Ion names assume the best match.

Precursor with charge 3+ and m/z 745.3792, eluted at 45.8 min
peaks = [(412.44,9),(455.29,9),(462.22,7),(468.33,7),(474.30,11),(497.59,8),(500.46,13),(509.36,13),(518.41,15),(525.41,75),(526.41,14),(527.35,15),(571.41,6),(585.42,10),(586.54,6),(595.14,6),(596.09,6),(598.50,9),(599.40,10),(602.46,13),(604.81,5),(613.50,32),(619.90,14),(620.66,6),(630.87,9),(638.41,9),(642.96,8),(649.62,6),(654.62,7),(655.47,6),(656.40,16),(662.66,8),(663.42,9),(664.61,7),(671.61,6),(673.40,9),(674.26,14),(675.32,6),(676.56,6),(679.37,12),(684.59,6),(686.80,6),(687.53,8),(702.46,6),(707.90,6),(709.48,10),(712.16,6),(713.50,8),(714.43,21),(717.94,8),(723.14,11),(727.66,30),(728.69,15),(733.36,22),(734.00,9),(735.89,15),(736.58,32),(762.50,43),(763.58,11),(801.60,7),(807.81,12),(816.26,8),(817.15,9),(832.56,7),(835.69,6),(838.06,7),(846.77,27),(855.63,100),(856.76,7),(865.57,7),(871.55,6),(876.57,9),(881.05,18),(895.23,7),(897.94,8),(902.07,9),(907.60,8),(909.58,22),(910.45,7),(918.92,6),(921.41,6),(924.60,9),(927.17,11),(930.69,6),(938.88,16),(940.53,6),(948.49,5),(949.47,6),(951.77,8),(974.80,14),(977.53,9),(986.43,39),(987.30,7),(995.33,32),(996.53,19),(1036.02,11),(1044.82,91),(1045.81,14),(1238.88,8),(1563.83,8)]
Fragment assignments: 474.30 [y4] | 602.46 [y5] | 762.50 [y6] | 909.58 [y7] | 455.29 [y7(2+)] | 855.63 [y15(2+)] | 412.44 [b4] | 525.41 [b5] | 679.37 [b7] | 907.60 [b9] | 1238.88 [b12] | 619.90 [b12(2+)] | 663.42 [b13(2+)] | 736.58 [b14(2+)] | 817.15 [b15(2+)] | 881.05 [b16(2+)] | 938.88 [b17(2+)] | 995.33 [b18(2+)] | 1044.82 [b19(2+)] | 585.42 [y5-NH3] | 986.43 [b18-H2O(2+) or b18-NH3(2+)] | 526.41 [b5 iso1] | 763.58 [y6 iso1] | 910.45 [y7 iso1]
Peptide matches: {"KAVLIPGDLSDESFC[+57.0215]QDLVK": 0.99}
Mods: carbamidomethylation on C15; Intensity explained: 45%; Species: Bacillus subtilis

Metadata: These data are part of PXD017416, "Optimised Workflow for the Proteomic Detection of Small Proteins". The sample was prepared from Bacillus subtilis subsp. subtilis str. 168. Conditions of this sample: strain: 168 trp+; material: cells (intracellular proteins); extract: Arg-C digest; method: LTQ Orbitrap Elite, CID. Method used for fragmentation: CID. MS2 resolution: low (0.5 m/z tolerance).